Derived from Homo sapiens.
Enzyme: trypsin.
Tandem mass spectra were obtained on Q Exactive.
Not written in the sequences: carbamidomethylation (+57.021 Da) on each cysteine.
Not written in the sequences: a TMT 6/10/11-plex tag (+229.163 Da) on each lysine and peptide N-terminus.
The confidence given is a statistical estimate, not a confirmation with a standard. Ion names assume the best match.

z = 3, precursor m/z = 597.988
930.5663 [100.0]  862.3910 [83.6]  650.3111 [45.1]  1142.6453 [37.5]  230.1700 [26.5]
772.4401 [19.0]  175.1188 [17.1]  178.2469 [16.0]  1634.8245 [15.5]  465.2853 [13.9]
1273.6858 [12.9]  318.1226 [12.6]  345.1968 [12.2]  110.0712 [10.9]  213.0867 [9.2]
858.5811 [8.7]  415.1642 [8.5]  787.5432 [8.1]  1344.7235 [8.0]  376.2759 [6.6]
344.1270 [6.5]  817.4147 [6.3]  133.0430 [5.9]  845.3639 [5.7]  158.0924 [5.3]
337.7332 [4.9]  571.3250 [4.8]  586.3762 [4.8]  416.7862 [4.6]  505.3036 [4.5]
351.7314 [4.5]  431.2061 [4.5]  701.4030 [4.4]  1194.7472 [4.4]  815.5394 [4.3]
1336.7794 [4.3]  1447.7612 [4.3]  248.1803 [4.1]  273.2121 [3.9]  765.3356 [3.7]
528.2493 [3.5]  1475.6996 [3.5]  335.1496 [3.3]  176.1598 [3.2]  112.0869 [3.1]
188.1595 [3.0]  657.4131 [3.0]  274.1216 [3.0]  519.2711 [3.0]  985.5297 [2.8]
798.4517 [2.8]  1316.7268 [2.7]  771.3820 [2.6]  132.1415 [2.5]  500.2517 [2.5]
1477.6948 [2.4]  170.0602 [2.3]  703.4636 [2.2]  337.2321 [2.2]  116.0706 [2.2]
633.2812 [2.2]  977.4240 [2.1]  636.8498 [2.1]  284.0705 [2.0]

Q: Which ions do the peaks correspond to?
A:
- R-NH3 immonium, 112.0869
- C(cam) immonium, 133.0430
- y1-NH3, 158.0924
- y1, 175.1188
- int(DP), 213.0867
- intact tag, 230.1700
- int(LC), 274.1216
- y2-NH3, 318.1226
- y2, 335.1496
- int(PDM), 344.1270
- b1, 345.1968
- b2^2, 351.7314
- int(PDMA), 415.1642
- y3-NH3, 431.2061
- b5-H2O^2, 505.3036
- y4, 519.2711
- int(PDMAL), 528.2493
- int(KLD), 586.3762
- y5-NH3, 633.2812
- y5, 650.3111
- y6, 765.3356
- a3, 787.5432
- b3, 815.5394
- y7-NH3, 845.3639
- y7, 862.3910
- b4, 930.5663
- y8, 977.4240
- b6, 1142.6453
- b7, 1273.6858
- a8, 1316.7268
- b8, 1344.7235
- y10, 1447.7612

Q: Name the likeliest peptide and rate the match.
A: DKLDPDMALCR (very strong)

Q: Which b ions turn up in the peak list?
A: b1, b2, b3, b4, b6, b7 and b8.

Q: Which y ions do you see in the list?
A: y1, y2, y4, y5, y6, y7, y8 and y10.